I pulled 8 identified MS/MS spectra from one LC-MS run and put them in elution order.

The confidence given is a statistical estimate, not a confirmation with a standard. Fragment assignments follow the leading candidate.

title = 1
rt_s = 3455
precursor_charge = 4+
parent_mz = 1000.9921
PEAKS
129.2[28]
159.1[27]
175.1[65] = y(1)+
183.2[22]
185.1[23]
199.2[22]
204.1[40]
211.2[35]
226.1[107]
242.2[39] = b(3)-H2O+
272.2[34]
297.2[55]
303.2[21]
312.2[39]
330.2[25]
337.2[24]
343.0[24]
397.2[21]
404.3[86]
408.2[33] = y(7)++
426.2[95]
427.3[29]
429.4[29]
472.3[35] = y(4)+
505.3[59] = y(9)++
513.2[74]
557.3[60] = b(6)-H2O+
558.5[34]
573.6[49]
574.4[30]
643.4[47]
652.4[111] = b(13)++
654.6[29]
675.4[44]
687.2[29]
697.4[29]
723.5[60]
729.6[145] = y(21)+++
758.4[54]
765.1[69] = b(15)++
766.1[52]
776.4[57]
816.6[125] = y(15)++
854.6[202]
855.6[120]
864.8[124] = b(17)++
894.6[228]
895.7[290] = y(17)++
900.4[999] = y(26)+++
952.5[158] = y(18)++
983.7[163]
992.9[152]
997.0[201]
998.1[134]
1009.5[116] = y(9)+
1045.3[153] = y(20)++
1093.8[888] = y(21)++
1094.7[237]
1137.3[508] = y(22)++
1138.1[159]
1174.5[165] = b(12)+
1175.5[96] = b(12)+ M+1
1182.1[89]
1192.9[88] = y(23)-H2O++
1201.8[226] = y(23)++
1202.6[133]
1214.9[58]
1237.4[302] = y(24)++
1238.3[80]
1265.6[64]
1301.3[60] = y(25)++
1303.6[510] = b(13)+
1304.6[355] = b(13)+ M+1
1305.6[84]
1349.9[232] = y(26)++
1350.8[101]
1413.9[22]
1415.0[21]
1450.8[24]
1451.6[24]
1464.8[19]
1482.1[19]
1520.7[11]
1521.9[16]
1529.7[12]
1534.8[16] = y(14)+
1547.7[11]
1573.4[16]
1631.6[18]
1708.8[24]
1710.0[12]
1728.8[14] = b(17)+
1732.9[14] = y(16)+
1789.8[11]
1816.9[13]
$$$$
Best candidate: TSASDLSRGEGLEPQAESPSVLGTPISTHSPPSQQPEAR (fairly confident, 90%)
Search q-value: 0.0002

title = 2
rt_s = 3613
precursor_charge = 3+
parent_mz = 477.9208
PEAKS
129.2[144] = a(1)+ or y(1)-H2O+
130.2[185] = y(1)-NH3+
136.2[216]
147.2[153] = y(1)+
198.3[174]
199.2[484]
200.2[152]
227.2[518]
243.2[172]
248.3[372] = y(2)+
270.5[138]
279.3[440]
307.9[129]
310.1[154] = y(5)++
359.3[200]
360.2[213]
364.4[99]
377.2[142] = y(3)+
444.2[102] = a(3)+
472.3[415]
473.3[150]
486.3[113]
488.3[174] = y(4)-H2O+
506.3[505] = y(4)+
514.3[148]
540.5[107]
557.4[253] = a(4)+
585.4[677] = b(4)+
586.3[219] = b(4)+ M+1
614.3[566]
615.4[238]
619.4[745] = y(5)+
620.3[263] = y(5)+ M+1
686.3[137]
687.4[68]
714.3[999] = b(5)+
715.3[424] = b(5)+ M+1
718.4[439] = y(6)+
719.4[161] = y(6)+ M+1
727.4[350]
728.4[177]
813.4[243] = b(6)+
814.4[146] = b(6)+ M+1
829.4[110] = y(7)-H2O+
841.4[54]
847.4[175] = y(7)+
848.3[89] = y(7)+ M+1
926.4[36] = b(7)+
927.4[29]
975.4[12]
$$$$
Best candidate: REWLEVLEETK (confident, 99%)
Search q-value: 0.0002

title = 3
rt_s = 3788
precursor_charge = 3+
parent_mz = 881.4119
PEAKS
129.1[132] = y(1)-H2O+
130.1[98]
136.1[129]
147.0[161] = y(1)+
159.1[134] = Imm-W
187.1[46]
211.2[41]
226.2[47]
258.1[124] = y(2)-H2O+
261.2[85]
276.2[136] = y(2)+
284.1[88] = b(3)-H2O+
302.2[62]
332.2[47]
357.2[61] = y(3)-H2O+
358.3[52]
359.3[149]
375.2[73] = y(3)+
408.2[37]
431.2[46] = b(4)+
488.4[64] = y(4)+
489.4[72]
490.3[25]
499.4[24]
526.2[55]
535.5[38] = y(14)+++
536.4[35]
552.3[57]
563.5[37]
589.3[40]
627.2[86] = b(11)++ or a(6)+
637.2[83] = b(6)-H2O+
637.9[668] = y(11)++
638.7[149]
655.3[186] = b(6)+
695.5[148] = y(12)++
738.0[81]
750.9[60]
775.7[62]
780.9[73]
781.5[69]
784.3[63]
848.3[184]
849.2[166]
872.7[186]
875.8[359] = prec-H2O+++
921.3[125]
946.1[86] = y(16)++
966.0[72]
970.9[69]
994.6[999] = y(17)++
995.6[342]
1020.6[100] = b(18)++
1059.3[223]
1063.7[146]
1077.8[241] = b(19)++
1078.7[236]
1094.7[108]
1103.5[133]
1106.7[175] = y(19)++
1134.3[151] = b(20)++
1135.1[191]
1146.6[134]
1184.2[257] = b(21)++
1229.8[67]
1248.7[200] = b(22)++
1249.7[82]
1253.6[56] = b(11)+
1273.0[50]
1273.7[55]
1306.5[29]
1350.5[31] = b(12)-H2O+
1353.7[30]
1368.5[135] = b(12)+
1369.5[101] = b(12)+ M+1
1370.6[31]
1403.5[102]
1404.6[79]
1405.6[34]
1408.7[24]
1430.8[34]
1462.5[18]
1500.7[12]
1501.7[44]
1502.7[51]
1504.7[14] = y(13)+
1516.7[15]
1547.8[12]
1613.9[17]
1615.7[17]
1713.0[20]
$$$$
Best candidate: DSVESHPTWVDDTRIDADDIVEK (confident, 99%)
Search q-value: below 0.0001

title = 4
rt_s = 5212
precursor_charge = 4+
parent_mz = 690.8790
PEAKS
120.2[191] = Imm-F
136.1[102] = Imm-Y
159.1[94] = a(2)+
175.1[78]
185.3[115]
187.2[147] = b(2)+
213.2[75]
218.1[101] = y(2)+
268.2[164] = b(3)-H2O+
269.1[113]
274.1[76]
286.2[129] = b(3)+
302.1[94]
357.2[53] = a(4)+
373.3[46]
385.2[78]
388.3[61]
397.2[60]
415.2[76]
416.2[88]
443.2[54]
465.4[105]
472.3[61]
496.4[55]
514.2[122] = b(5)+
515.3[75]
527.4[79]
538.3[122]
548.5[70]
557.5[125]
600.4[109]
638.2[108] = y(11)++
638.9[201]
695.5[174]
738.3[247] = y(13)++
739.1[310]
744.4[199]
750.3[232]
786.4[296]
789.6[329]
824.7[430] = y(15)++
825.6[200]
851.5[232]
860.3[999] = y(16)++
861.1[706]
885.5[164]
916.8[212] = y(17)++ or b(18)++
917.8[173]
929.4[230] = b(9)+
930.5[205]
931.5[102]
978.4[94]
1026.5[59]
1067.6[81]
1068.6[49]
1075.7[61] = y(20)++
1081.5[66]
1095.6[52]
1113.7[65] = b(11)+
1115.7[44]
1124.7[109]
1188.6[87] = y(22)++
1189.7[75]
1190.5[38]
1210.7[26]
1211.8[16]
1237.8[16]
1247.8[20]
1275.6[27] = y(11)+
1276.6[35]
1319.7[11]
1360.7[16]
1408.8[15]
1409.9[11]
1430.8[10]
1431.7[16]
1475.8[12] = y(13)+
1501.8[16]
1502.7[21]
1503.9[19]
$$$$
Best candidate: VSVVEPGNFIAATSLYSPERIQAIAK (fairly confident, 90%)
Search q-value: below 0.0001

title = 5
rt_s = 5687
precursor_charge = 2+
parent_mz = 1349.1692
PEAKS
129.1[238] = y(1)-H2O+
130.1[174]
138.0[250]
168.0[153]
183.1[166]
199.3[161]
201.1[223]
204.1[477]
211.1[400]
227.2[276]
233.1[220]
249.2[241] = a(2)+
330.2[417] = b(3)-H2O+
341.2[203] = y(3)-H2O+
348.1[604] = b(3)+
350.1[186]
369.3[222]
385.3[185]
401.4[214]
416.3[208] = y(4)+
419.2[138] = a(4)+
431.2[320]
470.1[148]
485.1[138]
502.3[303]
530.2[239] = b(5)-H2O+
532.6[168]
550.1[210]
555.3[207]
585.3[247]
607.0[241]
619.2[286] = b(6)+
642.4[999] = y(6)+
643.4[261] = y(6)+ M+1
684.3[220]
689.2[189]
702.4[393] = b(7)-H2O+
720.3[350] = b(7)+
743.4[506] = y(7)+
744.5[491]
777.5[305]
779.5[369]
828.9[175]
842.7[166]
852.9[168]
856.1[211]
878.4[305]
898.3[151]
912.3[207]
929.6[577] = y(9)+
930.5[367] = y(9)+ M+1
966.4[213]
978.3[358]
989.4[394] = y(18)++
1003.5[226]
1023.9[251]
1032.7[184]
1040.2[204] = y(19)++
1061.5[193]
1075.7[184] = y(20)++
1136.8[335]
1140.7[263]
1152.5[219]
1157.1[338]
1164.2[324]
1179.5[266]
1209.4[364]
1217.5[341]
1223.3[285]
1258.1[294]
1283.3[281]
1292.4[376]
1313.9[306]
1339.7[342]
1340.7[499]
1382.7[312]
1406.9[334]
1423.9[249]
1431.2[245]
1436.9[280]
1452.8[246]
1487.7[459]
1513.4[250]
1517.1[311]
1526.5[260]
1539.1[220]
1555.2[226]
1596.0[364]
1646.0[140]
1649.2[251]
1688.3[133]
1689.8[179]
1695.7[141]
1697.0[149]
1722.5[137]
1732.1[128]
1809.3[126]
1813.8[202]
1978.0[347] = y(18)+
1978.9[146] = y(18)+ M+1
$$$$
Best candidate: EFAVTATPEQYSLCEVSVTPEGVIK (fairly confident, 90%)
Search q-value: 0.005

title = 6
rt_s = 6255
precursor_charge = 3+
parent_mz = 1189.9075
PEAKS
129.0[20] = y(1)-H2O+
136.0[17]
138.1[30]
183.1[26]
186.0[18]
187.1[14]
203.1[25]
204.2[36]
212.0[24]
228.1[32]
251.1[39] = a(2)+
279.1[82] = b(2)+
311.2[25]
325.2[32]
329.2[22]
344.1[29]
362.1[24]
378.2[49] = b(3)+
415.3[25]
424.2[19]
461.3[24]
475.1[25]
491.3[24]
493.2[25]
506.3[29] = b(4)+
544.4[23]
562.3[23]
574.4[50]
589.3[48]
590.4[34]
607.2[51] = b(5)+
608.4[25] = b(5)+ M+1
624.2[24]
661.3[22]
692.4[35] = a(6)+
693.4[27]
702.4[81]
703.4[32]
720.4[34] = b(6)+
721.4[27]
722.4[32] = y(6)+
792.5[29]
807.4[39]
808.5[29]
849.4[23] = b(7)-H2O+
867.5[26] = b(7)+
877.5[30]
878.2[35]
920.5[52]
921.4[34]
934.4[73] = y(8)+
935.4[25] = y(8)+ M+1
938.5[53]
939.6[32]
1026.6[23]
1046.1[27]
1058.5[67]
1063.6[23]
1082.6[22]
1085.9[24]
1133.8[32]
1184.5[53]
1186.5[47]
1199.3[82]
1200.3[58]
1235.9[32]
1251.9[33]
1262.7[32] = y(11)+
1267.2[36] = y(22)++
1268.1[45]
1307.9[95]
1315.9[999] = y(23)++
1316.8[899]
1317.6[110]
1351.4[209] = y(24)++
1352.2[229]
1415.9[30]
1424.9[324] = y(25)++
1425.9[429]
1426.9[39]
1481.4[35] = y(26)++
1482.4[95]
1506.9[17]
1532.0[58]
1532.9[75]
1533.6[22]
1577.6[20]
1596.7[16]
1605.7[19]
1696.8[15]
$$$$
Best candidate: FMVQTIFAPPNISDMEAVWKEAKPDELMDSK (fairly confident, 90%)
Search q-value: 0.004

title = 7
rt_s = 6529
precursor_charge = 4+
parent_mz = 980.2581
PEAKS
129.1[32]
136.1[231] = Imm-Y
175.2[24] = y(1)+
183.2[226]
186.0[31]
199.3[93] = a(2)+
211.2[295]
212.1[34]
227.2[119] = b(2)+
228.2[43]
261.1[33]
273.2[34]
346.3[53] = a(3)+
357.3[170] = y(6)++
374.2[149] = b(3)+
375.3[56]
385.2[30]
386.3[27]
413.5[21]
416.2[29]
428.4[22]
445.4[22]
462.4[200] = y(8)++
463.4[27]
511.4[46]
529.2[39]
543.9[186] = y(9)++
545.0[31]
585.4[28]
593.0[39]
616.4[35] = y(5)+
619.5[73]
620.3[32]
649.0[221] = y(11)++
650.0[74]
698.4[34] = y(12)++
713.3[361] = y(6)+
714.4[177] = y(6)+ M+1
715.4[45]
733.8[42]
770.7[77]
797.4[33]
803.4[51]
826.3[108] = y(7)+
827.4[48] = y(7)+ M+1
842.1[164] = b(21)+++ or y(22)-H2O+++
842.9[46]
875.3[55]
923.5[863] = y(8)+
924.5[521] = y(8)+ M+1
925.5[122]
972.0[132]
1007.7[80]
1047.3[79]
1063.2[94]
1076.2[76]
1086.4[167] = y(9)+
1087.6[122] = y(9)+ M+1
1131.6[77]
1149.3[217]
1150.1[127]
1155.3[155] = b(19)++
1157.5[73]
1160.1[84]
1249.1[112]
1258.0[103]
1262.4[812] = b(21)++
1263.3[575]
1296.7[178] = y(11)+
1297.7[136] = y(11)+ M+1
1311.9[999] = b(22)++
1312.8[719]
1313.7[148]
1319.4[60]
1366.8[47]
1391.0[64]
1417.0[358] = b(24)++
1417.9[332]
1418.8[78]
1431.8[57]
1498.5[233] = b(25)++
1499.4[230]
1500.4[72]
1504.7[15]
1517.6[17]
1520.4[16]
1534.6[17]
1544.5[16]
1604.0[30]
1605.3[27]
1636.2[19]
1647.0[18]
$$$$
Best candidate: ILFEVFDENRLTRDDFLGQVDVPLYPLPTENPR (confident, 99%)
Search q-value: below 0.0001

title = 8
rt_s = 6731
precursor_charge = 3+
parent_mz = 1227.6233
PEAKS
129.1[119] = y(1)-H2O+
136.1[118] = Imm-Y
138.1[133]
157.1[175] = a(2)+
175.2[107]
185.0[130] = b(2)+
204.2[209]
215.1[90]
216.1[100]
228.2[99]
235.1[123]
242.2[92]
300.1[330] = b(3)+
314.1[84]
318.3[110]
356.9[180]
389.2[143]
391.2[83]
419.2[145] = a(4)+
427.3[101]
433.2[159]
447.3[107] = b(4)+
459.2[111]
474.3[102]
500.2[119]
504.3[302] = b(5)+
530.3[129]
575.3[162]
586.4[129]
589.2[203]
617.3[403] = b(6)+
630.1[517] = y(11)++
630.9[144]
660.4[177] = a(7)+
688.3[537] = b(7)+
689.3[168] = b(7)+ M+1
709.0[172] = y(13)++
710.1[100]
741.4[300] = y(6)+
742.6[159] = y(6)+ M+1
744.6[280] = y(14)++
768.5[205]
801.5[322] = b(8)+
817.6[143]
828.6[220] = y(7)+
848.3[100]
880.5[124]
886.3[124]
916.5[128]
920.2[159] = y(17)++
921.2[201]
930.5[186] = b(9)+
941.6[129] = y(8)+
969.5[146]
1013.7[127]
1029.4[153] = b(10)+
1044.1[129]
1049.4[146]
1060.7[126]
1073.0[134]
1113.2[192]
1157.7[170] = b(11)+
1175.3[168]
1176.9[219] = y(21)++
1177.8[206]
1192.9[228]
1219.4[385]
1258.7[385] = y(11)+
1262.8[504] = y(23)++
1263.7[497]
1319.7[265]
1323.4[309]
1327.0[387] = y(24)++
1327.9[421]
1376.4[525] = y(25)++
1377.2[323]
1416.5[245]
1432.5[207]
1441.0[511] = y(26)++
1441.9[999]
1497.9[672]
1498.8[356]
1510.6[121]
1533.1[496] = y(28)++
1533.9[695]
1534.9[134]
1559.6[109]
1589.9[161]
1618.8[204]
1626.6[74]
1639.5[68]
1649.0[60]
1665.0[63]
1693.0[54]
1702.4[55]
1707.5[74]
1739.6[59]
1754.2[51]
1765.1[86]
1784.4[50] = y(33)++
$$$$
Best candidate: LADFGLAIEVQGDQQAWFGFAGTPGYLSPEVLRK (fairly confident, 90%)
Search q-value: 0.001

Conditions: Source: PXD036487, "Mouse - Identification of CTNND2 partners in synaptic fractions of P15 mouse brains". The sample comes from Mus musculus. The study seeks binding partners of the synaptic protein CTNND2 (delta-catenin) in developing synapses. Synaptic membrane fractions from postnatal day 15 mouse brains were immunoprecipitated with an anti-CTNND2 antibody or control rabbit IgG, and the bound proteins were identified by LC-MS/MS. Conditions of this sample: strain: Swiss; material: brain synaptic membrane fraction; time: postnatal day 15. The protease used was trypsin. Acquisition details: instrument Orbitrap Fusion, fragmentation HCD. Fragments were measured at unit resolution, so match them within 0.5 m/z.